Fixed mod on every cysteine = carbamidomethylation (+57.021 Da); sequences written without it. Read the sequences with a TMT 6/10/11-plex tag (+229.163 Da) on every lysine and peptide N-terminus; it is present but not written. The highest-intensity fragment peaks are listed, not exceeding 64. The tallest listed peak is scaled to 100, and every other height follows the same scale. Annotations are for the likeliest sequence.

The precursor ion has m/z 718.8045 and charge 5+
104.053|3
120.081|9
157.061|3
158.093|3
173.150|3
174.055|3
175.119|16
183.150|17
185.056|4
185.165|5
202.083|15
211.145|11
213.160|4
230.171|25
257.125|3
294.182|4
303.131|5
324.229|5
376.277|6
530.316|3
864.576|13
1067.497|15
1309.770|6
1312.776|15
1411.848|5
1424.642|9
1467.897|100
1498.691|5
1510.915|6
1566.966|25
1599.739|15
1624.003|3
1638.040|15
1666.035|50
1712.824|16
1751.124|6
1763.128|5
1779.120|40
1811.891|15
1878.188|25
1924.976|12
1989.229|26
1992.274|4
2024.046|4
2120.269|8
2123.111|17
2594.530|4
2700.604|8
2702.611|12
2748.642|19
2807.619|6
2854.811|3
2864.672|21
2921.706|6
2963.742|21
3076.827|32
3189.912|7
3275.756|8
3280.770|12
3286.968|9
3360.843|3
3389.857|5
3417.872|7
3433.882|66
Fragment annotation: 175.119 y1 +R; 1067.497 y10; 1498.691 y13 +GW(+31.99)R; 1599.739 y14 +T; 1712.824 y15 +L; 1811.891 y16 +V; 1924.976 y17 +I; 2024.046 y18 +V; 2123.111 y19 +V; 1467.897 b7; 1566.966 b8 +V; 1666.035 b9 +V; 1779.120 b10 +I; 1878.188 b11 +V; 158.093 y1-NH3; 1424.642 y12-NH3; 1638.040 a9; 1751.124 a10; 185.165 int VI-CO; 202.083 int GSG; 213.160 int VI; 530.316 int KGD; 104.053 immonium M; 120.081 immonium F; 230.171 cleaved tag
Assignment: GFFKKGDVVIVLTGW(+31.99)RPGSGFTNTMR
Match probability: 40%
Other candidates: -
Measured neutral mass: 3588.986 Da

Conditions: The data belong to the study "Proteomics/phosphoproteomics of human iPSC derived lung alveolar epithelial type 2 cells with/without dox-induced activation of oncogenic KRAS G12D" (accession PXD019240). The sample under study is from Homo sapiens. The sample: strain: iPSC line with NKX2-1 GFP and SFTPC tdTomato reporters; material: iPSC-derived alveolar epithelial type 2 cells; genotype: doxycycline-inducible KRAS G12D in AAVS1; extract: whole proteome; tmt mix: doxycycline vs vehicle. Proteins were subjected to digestion with trypsin. Spectra were acquired on Q Exactive HF-X. Fragment m/z values are singly charged equivalents where a charge could be assigned, and as recorded otherwise.